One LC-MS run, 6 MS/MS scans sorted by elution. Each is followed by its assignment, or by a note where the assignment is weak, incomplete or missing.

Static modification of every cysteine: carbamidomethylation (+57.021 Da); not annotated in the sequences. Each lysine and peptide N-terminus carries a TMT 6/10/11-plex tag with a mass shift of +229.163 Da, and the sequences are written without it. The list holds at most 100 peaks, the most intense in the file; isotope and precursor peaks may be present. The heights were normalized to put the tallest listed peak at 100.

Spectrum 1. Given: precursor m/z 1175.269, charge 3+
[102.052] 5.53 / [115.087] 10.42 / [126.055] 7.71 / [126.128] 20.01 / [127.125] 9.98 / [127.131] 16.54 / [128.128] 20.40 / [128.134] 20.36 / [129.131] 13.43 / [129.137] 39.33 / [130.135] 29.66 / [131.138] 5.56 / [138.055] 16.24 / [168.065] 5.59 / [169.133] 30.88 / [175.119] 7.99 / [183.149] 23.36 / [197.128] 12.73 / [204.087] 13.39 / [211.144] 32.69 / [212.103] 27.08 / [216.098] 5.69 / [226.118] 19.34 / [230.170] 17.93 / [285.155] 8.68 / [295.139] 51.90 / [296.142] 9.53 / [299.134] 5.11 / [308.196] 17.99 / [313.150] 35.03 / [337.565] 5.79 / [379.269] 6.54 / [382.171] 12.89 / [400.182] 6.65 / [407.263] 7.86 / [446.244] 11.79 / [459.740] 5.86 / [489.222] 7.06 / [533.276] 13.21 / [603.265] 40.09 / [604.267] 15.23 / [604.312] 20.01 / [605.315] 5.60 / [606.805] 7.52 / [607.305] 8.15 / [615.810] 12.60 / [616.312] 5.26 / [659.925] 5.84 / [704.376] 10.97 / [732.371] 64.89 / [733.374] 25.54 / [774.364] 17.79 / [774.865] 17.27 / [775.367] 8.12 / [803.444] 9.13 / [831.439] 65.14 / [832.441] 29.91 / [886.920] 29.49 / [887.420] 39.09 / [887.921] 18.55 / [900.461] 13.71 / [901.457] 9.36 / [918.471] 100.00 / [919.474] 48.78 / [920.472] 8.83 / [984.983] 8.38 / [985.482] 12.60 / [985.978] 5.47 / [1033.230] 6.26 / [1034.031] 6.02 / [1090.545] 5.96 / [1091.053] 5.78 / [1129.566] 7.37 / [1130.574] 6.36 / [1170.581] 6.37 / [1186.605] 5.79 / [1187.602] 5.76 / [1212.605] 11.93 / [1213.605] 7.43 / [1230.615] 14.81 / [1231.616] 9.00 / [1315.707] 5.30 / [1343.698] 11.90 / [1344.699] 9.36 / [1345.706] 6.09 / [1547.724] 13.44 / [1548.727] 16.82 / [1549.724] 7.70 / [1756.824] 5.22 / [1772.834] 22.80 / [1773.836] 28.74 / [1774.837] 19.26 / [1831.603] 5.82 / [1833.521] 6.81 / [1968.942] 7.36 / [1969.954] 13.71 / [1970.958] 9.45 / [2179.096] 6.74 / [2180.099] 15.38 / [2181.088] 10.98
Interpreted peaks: 918.47 -> b7 | 831.44 -> b6 | 732.37 -> b5 | 295.14 -> PNT-H2O internal | 919.47 -> b7 iso1 | 603.27 -> y5 | 129.14 -> reporter | 887.42 -> y13(2+) iso1 | 313.15 -> PNT internal | 211.14 -> IP internal | 169.13 -> PV-CO internal | 832.44 -> b6 iso1 | 130.14 -> reporter | 886.92 -> y13(2+) | 1773.84 -> y13 iso1 | 212.10 -> PN internal | 733.37 -> b5 iso1 | 183.15 -> IP-CO internal | 1772.83 -> y13 | 128.13 -> reporter | 128.13 -> reporter | 126.13 -> reporter | 604.31 -> b4 | 226.12 -> PQ internal | 1774.84 -> y13 iso2 | 887.92 -> y13(2+) iso2 | 308.20 -> PLP internal | 230.17 -> whole tag | 774.36 -> y11(2+) | 774.87 -> y11(2+) iso1 | 1548.73 -> y11 iso1 | 127.13 -> reporter | 2180.10 -> y17 iso1 | 604.27 -> y5 iso1 | 1230.62 -> b10 | 900.46 -> b7-H2O | 1969.95 -> y15 iso1 | 1547.72 -> y11 | 129.13 -> reporter | 533.28 -> b3 | 197.13 -> PV internal | 985.48 -> y15(2+) iso1 | 1212.61 -> b10-H2O | 1343.70 -> b11 | 446.24 -> b2 | 2181.09 -> y17 iso2 | 704.38 -> a5 | 127.13 -> reporter | 296.14 -> PNT-H2O internal iso1 | 1970.96 -> y15 iso2 | 901.46 -> b7-H2O iso1 | 1344.70 -> b11 iso1 | 803.44 -> a6 | 1231.62 -> b10 iso1 | 920.47 -> b7 iso2 | 984.98 -> y15(2+) | 775.37 -> y11(2+) iso2 | 175.12 -> y1 | 407.26 -> PLPV internal | 1549.72 -> y11 iso2 | 1213.61 -> b10-H2O iso1 | 1129.57 -> b9 | 1968.94 -> y15 | 489.22 -> y4 | 2179.10 -> y17 | 400.18 -> SPNT internal | 1130.57 -> b9 iso1 | 1345.71 -> b11 iso2 | 216.10 -> NT internal | 605.32 -> b4 iso1 | 131.14 -> reporter | 985.98 -> y15(2+) iso2 | 1315.71 -> a11 | 299.13 -> SPN internal
ID: SESAQVSPNTIPLPVPQPNTCKDNGPCR at M+2 98%
Bond coverage: 15 of 27
Measured neutral mass: 3522.785 Da (M+2 peak)

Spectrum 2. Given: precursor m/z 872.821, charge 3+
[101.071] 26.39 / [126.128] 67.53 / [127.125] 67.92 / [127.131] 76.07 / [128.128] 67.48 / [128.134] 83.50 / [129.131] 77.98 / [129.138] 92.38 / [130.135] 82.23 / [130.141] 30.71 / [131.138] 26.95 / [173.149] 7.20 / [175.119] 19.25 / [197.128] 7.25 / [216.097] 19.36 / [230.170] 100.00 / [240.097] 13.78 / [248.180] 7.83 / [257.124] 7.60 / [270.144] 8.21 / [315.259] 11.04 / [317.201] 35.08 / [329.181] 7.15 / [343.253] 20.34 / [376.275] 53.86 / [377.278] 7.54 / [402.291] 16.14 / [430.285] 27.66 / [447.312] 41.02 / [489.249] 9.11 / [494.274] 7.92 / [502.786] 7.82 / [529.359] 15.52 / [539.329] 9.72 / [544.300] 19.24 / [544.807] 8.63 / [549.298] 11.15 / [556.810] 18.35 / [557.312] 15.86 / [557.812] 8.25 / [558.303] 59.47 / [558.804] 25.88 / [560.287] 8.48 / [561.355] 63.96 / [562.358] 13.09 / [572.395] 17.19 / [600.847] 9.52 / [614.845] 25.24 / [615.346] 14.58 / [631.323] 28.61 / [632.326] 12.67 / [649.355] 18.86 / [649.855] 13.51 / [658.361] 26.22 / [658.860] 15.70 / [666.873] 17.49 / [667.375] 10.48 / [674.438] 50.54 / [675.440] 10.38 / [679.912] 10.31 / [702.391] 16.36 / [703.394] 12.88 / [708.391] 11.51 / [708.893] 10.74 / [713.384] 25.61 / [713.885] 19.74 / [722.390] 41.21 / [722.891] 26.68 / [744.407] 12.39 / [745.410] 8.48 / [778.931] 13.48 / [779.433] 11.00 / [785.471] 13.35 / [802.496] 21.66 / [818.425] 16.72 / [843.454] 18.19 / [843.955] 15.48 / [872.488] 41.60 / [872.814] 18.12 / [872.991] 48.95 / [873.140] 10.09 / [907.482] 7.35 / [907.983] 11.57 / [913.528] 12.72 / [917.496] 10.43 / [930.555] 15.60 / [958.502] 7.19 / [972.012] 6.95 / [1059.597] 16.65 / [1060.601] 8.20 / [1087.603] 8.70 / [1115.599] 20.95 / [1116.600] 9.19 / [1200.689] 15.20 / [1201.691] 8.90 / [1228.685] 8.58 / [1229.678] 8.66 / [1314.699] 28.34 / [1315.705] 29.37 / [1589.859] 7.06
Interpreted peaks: 230.17 -> whole tag | 129.14 -> reporter | 128.13 -> reporter | 130.14 -> reporter | 129.13 -> reporter | 127.13 -> reporter | 127.13 -> reporter | 126.13 -> reporter | 128.13 -> reporter | 561.36 -> y3 | 558.30 -> b8(2+) | 376.28 -> y1 | 674.44 -> y4 | 872.49 -> precursor(3+) | 722.39 -> b11(2+) | 447.31 -> y2 | 130.14 -> reporter | 1315.71 -> b10 | 430.29 -> y2-NH3 | 131.14 -> reporter | 722.89 -> b11(2+) iso1 | 101.07 -> imm(Q) | 658.36 -> b10(2+) | 558.80 -> b8(2+) iso1 | 713.38 -> b11-H2O(2+) | 614.85 -> b9(2+) | 802.50 -> y5 | 1115.60 -> b8 | 343.25 -> b1 | 713.89 -> b11-H2O(2+) iso1 | 216.10 -> SQ internal | 649.36 -> b10-H2O(2+) | 843.45 -> b13(2+) | 1059.60 -> y7 | 658.86 -> b10(2+) iso1 | 930.56 -> y6 | 843.96 -> b13(2+) iso1 | 1200.69 -> a9 | 615.35 -> b9(2+) iso1 | 649.86 -> b10-H2O(2+) iso1 | 778.93 -> b12(2+) | 785.47 -> y5-NH3 | 562.36 -> y3 iso1 | 913.53 -> y6-NH3 | 907.98 -> b14(2+) iso1 | 549.30 -> b8-H2O(2+) | 315.26 -> a1 | 779.43 -> b12(2+) iso1 | 675.44 -> y4 iso1 | 1116.60 -> b8 iso1 | 1201.69 -> a9 iso1 | 1087.60 -> a8 | 1229.68 -> b9 iso1 | 1228.69 -> b9 | 1060.60 -> y7 iso1 | 494.27 -> b7(2+) | 257.12 -> QQ internal | 377.28 -> y1 iso1 | 907.48 -> b14(2+) | 329.18 -> SQI internal
ID: LRENSASQISQLEQQLNAK at M+1 99%
Bond coverage: 13 of 18
Measured neutral mass: 2615.441 Da (M+1 peak)

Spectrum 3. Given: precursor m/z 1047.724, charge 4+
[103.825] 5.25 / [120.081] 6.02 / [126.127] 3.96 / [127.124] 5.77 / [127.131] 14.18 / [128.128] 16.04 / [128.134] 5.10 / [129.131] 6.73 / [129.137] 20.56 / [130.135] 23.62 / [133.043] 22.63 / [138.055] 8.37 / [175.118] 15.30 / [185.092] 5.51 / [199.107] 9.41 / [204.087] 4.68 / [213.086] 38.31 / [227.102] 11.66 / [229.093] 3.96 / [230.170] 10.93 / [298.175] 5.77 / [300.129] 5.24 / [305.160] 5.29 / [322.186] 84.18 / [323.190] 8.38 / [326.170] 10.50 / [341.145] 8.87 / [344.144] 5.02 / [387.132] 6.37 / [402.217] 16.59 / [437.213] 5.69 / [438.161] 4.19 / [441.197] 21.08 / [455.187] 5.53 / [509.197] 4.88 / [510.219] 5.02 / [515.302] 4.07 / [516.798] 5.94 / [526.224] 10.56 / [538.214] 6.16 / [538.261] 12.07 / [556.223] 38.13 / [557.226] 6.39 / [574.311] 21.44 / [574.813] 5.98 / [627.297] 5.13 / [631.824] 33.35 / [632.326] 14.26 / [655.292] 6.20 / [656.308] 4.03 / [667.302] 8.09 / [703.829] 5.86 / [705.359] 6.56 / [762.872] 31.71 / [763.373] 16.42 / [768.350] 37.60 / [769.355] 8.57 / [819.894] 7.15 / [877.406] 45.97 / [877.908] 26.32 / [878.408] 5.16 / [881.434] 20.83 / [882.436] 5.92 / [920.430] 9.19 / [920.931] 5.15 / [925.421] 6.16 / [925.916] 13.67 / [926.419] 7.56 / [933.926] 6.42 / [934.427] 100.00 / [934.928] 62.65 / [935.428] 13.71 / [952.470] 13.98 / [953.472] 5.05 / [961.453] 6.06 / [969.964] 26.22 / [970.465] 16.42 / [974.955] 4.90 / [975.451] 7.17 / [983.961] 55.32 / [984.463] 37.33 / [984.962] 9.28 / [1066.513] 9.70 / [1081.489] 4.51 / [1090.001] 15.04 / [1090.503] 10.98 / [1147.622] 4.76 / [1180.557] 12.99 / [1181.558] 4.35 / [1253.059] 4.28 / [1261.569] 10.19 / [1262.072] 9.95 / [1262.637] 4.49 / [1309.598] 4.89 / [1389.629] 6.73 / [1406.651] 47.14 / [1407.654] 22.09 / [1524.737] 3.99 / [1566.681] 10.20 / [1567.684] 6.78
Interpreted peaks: 934.43 -> b12(2+) | 322.19 -> y2 | 934.93 -> b12(2+) iso1 | 983.96 -> b13(2+) | 1406.65 -> y12 | 877.41 -> b11(2+) | 213.09 -> PD internal | 556.22 -> PDIDD internal | 768.35 -> y6 | 984.46 -> b13(2+) iso1 | 631.82 -> b7(2+) | 762.87 -> b9(2+) | 877.91 -> b11(2+) iso1 | 130.14 -> reporter | 133.04 -> imm(C(cam)) | 1407.65 -> y12 iso1 | 574.31 -> b6(2+) | 441.20 -> PDID internal | 881.43 -> y7 | 129.14 -> reporter | 402.22 -> b2 | 763.37 -> b9(2+) iso1 | 128.13 -> reporter | 175.12 -> y1 | 1090.00 -> b15(2+) | 632.33 -> b7(2+) iso1 | 127.13 -> reporter | 952.47 -> y8 | 935.43 -> b12(2+) iso2 | 925.92 -> b12-NH3(2+) | 1180.56 -> y10 | 538.26 -> y4 | 227.10 -> PE internal | 1090.50 -> b15(2+) iso1 | 230.17 -> whole tag | 526.22 -> PENNA internal | 326.17 -> PDI internal | 1566.68 -> y13 | 1261.57 -> b18(2+) | 1262.07 -> b18(2+) iso1 | 1066.51 -> y9 | 199.11 -> PE-CO internal | 984.96 -> b13(2+) iso2 | 341.15 -> PEN internal | 769.36 -> y6 iso1 | 323.19 -> y2 iso1 | 667.30 -> y5 | 926.42 -> b12-NH3(2+) iso1 | 975.45 -> b13-NH3(2+) | 819.89 -> b10(2+) | 1567.68 -> y13 iso1 | 129.13 -> reporter | 1389.63 -> y12-NH3 | 705.36 -> b8(2+) | 557.23 -> PDIDD internal iso1 | 387.13 -> CPE internal | 655.29 -> PDIDDV internal | 925.42 -> b12-H2O(2+) | 120.08 -> imm(F) | 574.81 -> b6(2+) iso1 | 516.80 -> b5(2+) | 882.44 -> y7 iso1 | 703.83 -> y12(2+) | 127.12 -> reporter | 437.21 -> y3 | 455.19 -> PENN internal | 185.09 -> PD-CO internal | 305.16 -> y2-NH3 | 300.13 -> NNA internal | 878.41 -> b11(2+) iso2 | 128.13 -> reporter | 953.47 -> y8 iso1 | 344.14 -> DID internal | 974.96 -> b13-H2O(2+) | 1309.60 -> y11 | 1147.62 -> b6 | 1081.49 -> b15-NH3(2+) | 1262.64 -> b7 | 1181.56 -> y10 iso1 | 1253.06 -> b18-NH3(2+) | 515.30 -> b3 | 1524.74 -> b9 | 126.13 -> reporter | 229.09 -> NN internal
ID: GDICKDDFDNDNVPDIDDVCPENNAITETDFR at M+1 99%
Bond coverage: 26 of 31
Measured neutral mass: 4186.867 Da (M+1 peak)

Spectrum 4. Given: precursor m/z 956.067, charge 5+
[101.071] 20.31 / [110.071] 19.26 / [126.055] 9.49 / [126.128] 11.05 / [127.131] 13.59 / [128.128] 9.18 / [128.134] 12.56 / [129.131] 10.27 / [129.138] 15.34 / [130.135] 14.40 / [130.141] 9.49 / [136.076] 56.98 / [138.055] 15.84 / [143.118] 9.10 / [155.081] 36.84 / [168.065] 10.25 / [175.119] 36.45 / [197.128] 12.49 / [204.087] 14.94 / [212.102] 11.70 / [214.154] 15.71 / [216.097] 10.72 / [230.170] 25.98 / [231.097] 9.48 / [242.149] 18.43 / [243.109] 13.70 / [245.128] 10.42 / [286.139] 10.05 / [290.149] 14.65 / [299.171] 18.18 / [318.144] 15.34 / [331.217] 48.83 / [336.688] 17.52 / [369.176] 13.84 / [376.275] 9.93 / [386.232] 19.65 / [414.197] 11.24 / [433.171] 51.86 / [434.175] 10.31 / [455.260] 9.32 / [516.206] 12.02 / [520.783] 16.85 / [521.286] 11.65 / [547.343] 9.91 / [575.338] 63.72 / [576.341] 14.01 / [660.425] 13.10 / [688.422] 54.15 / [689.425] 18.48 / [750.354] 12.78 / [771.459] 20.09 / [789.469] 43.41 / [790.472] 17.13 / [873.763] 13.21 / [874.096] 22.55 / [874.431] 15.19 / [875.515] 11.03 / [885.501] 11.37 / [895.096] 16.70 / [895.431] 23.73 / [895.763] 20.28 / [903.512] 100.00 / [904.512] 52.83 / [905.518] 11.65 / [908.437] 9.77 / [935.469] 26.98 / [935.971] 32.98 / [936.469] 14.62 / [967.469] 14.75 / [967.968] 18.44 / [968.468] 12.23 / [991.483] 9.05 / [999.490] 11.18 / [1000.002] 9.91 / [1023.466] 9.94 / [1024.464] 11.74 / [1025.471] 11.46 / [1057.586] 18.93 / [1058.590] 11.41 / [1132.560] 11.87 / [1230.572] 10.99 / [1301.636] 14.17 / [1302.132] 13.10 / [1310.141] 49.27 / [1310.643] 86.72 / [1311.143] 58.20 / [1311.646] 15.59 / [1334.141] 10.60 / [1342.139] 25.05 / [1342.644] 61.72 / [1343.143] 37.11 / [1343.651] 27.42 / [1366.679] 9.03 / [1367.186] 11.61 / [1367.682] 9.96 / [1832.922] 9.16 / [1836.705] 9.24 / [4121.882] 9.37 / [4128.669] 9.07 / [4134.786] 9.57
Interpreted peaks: 903.51 -> b6 | 1310.64 -> y23-CH4SO(2+) iso1 | 575.34 -> b3 | 1342.64 -> y23(2+) iso1 | 1311.14 -> y23-CH4SO(2+) iso2 | 136.08 -> imm(Y) | 688.42 -> b4 | 904.51 -> b6 iso1 | 433.17 -> PGYD internal | 1310.14 -> y23-CH4SO(2+) | 331.22 -> b1 | 789.47 -> b5 | 1343.14 -> y23(2+) iso2 | 175.12 -> y1 | 935.97 -> y16-CH4SO(2+) iso1 | 1343.65 -> y23(2+) iso3 | 935.47 -> y16-CH4SO(2+) | 230.17 -> whole tag | 1342.14 -> y23(2+) | 895.43 -> y23(3+) iso1 | 101.07 -> imm(Q) | 895.76 -> y23(3+) iso2 | 771.46 -> b5-H2O | 110.07 -> imm(H) | 1057.59 -> b8 | 689.43 -> b4 iso1 | 967.97 -> y16(2+) iso1 | 299.17 -> GIQ internal | 336.69 -> y5(2+) | 790.47 -> b5 iso1 | 895.10 -> y23(3+) | 1311.65 -> y23-CH4SO(2+) iso3 | 129.14 -> reporter | 318.14 -> PGY internal | 967.47 -> y16(2+) | 936.47 -> y16-CH4SO(2+) iso2 | 130.14 -> reporter | 576.34 -> b3 iso1 | 127.13 -> reporter | 660.43 -> a4 | 128.13 -> reporter | 968.47 -> y16(2+) iso2 | 905.52 -> b6 iso2 | 1058.59 -> b8 iso1 | 885.50 -> b6-H2O | 414.20 -> N(+0.98)GIQ internal | 126.13 -> reporter | 875.52 -> a6 | 434.18 -> PGYD internal iso1 | 129.13 -> reporter | 286.14 -> N(+0.98)GI internal | 547.34 -> a3 | 130.14 -> reporter | 128.13 -> reporter
ID: TPFITNPGYDTEN(+0.98)GIQLPGTTHQQPSVGQQM(+15.99)IFEEHGFRR at M+2 75%; alternatively TPFITNPGYDTENGIQLPGTTHQQ(+0.98)PSVGQQM(+15.99)IFEEHGFRR at M+2 5%
Measured neutral mass: 4775.299 Da (M+2 peak)

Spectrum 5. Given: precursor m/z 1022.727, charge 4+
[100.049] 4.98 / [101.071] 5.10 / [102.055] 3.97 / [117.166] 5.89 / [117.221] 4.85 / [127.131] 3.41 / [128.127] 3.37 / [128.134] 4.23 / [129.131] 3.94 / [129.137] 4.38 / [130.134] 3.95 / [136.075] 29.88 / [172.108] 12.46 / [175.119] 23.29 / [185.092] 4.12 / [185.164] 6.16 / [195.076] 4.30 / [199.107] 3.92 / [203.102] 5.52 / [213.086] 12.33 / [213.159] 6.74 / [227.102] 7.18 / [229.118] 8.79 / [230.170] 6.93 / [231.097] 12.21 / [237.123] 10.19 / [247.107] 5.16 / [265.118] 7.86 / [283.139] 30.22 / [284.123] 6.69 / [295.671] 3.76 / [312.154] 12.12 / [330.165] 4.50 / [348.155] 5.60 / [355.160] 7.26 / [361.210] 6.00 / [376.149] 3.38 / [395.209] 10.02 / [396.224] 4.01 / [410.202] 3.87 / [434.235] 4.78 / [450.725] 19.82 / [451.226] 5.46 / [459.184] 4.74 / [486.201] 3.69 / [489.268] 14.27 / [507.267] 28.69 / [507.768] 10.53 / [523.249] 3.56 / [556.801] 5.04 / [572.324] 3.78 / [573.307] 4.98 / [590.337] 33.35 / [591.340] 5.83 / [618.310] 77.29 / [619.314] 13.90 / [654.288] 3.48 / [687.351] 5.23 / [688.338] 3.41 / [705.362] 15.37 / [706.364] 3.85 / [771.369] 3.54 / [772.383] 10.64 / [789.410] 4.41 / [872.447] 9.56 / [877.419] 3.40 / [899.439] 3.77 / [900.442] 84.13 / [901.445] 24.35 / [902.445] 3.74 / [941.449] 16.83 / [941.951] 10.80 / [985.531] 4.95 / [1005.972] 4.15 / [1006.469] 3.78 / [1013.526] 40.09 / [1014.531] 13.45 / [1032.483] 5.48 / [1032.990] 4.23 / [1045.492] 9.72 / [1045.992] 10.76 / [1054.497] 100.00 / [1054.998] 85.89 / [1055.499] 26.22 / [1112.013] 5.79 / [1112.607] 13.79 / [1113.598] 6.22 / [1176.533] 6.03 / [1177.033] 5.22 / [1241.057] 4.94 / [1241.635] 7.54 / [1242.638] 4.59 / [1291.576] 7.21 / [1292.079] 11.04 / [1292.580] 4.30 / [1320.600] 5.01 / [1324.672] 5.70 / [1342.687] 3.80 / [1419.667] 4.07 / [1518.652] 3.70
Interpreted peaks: 1054.50 -> y20(2+) | 1055.00 -> y20(2+) iso1 | 900.44 -> b6 | 618.31 -> b3 | 1013.53 -> b7 | 590.34 -> y5 | 283.14 -> PGQ internal | 136.08 -> imm(Y) | 1055.50 -> y20(2+) iso2 | 901.45 -> b6 iso1 | 175.12 -> y1 | 941.45 -> y18(2+) | 705.36 -> y6 | 489.27 -> b2 | 619.31 -> b3 iso1 | 1014.53 -> b7 iso1 | 213.09 -> DP internal | 231.10 -> ET internal | 312.15 -> VET-H2O internal | 1292.08 -> y24(2+) iso1 | 941.95 -> y18(2+) iso1 | 1045.99 -> y20-H2O(2+) iso1 | 772.38 -> b5 | 237.12 -> TY-CO internal | 1045.49 -> y20-H2O(2+) | 872.45 -> a6 | 229.12 -> VE internal | 265.12 -> TY internal | 1241.64 -> b9 | 355.16 -> QEP internal | 1291.58 -> y24(2+) | 227.10 -> EP internal | 230.17 -> whole tag | 213.16 -> IV internal | 284.12 -> EPG internal | 185.16 -> IV-CO internal | 1176.53 -> y22(2+) | 361.21 -> b1 | 591.34 -> y5 iso1 | 1112.01 -> y21(2+) | 1324.67 -> b10-H2O | 203.10 -> TT internal | 687.35 -> y6-H2O | 1177.03 -> y22(2+) iso1 | 247.11 -> TY-H2O internal | 101.07 -> imm(Q) | 1320.60 -> y12-NH3 | 573.31 -> y5-NH3 | 985.53 -> a7 | 1241.06 -> y23(2+) | 1242.64 -> b9 iso1 | 330.17 -> VET internal | 129.14 -> reporter | 1292.58 -> y24(2+) iso2 | 128.13 -> reporter | 1005.97 -> y19(2+) | 185.09 -> DP-CO internal | 1419.67 -> y13-NH3 | 396.22 -> PGQI internal | 102.06 -> imm(E) | 130.13 -> reporter | 129.13 -> reporter | 199.11 -> EP-CO internal | 706.36 -> y6 iso1 | 1342.69 -> b10 | 572.32 -> y5-H2O | 1006.47 -> y19(2+) iso1 | 295.67 -> y5(2+) | 902.45 -> b6 iso2 | 486.20 -> PEGAM internal | 688.34 -> y6-NH3 | 127.13 -> reporter | 877.42 -> y16(2+) | 128.13 -> reporter
ID: MQEPGQIVETYTEEDPEGAMSVVSVETTDDGTTRR at M+1 99%
Bond coverage: 19 of 34
Measured neutral mass: 4086.879 Da (M+1 peak)

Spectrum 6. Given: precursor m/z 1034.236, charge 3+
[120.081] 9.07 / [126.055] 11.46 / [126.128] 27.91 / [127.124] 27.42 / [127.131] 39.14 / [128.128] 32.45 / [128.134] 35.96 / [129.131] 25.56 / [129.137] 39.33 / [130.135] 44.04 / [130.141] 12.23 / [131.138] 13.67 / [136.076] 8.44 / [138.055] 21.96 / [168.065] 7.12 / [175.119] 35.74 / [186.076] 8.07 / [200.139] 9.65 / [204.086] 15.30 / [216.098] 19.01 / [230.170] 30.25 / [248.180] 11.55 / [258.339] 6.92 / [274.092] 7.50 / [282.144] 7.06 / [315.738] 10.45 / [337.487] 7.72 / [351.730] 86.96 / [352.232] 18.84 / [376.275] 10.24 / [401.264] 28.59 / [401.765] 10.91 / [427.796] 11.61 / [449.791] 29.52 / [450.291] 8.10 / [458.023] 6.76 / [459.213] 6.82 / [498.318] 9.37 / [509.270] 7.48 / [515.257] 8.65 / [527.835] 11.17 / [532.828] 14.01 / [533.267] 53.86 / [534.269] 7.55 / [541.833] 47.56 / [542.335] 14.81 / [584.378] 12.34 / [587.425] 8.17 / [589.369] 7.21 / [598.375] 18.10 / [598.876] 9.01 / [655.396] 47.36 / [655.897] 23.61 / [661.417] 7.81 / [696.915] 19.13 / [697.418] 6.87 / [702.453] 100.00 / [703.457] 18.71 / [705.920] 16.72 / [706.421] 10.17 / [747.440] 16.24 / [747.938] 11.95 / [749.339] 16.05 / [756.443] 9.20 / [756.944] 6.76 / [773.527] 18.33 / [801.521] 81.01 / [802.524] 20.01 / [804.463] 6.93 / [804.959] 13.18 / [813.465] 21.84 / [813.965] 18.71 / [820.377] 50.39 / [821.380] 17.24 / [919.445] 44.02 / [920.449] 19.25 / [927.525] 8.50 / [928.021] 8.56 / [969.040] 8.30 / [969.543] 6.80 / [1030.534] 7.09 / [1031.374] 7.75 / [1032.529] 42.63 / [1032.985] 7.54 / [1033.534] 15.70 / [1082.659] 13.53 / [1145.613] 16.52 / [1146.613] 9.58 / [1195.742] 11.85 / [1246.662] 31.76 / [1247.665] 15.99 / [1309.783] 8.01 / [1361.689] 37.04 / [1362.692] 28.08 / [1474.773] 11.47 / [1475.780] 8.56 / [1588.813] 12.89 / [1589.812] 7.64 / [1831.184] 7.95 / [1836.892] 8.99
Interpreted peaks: 702.45 -> b2 | 351.73 -> b2(2+) | 801.52 -> b3 | 533.27 -> y4 | 820.38 -> y7 | 541.83 -> b6(2+) | 655.40 -> b8(2+) | 130.14 -> reporter | 919.45 -> y8 | 1032.53 -> y9 | 129.14 -> reporter | 127.13 -> reporter | 1361.69 -> y12 | 128.13 -> reporter | 175.12 -> y1 | 128.13 -> reporter | 1246.66 -> y11 | 230.17 -> whole tag | 449.79 -> b4(2+) | 401.26 -> b3(2+) | 1362.69 -> y12 iso1 | 126.13 -> reporter | 127.12 -> reporter | 129.13 -> reporter | 655.90 -> b8(2+) iso1 | 813.47 -> b11(2+) | 802.52 -> b3 iso1 | 920.45 -> y8 iso1 | 696.92 -> b9-H2O(2+) | 216.10 -> NT internal | 352.23 -> b2(2+) iso1 | 703.46 -> b2 iso1 | 813.97 -> b11(2+) iso1 | 773.53 -> a3 | 598.38 -> b7(2+) | 821.38 -> y7 iso1 | 705.92 -> b9(2+) | 1145.61 -> y10 | 747.44 -> b10-H2O(2+) | 749.34 -> y6 | 1247.67 -> y11 iso1 | 1033.53 -> y9 iso1 | 542.34 -> b6(2+) iso1 | 532.83 -> b6-H2O(2+) | 131.14 -> reporter | 1082.66 -> b6 | 804.96 -> b11-NH3(2+) | 1588.81 -> y14 | 130.14 -> reporter | 747.94 -> b10-H2O(2+) iso1 | 1195.74 -> b7 | 1474.77 -> y13 | 401.77 -> b3(2+) iso1 | 706.42 -> b9(2+) iso1 | 1146.61 -> y10 iso1 | 498.32 -> b5(2+) | 756.44 -> b10(2+) | 598.88 -> b7(2+) iso1 | 515.26 -> y4-H2O | 928.02 -> b13(2+) iso1 | 1475.78 -> y13 iso1 | 927.53 -> b13(2+) | 969.04 -> b14-H2O(2+) | 587.43 -> b1 | 450.29 -> b4(2+) iso1 | 1309.78 -> b8 | 1589.81 -> y14 iso1 | 534.27 -> y4 iso1 | 509.27 -> PPSIN internal | 589.37 -> b7-H2O(2+) | 282.14 -> PPS internal | 804.46 -> b11-H2O(2+) | 697.42 -> b9-H2O(2+) iso1 | 969.54 -> b14-H2O(2+) iso1 | 756.94 -> b10(2+) iso1
ID: KDVPPSINTTNIDTLLVATDQTER at M+1 99%
Bond coverage: 20 of 23
Measured neutral mass: 3099.686 Da (M+1 peak)

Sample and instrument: Species sampled: Mus musculus. The sample: material: primary lung fibroblasts; tmt channels: control, hypoosmotic, hyperosmotic, low temperature, high temperature (duplicates) mixed in one run. The digestion used trypsin. Mass spectrometer: Q Exactive. Fragmentation method: HCD.